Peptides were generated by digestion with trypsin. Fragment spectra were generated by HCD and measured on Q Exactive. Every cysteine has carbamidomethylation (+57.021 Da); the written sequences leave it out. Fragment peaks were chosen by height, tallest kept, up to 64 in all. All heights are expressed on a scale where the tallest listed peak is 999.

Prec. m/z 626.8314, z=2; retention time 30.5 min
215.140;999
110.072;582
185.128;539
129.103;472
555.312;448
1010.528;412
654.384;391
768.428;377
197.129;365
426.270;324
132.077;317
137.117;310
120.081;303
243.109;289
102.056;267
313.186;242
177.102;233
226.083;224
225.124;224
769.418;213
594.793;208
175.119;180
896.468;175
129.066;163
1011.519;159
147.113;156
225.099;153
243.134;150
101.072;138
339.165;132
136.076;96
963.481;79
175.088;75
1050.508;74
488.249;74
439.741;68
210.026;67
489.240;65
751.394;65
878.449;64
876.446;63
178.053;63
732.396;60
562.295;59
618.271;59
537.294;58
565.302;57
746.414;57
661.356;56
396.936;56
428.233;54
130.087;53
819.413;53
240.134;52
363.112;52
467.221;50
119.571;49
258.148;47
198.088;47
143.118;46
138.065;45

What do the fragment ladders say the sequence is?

The precursor, m/z 626.8314 with charge state 2+, has neutral mass 1251.648 Da.

With water plus a proton (19.018) as the starting point, the y ladder from the C-terminus reads:
y1 185.128: +166.110 = R(+10.01)
y2 313.186: +128.058 = Q
y3 426.270: +113.084 = L/I
y4 555.312: +129.042 = E
y5 654.384: +99.072 = V
y6 768.428: +114.044 = N
y8 1010.528: +242.100 = a mass that would fit N + Q
From the end of the y ladder to the whole peptide (MH+): 242.13 = a mass that would fit E + L/I, or K + N

Together the steps give [242.13][242.100]NVELQR(+10), with each open stretch written as its mass. Each L may be isoleucine.

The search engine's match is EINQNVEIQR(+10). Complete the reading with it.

Gap 242.13 -> EI (242.127)
Gap 242.100 -> NQ (242.102)
Total: 1251.645 Da calculated, 1251.648 Da from the precursor.

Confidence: 99%
Peak assignments:
* 101.072 = immonium Q
* 102.056 = a1
* 185.128 = y1
* 215.140 = a2
* 225.124 = b2-H2O
* 243.109 = internal-NQ
* 243.134 = b2
* 313.186 = y2
* 339.165 = b3-H2O
* 426.270 = y3
* 439.741 = y7-H2O++
* 467.221 = b4-H2O
* 555.312 = y4
* 654.384 = y5
* 751.394 = y6-NH3
* 768.428 = y6
* 1010.528 = y8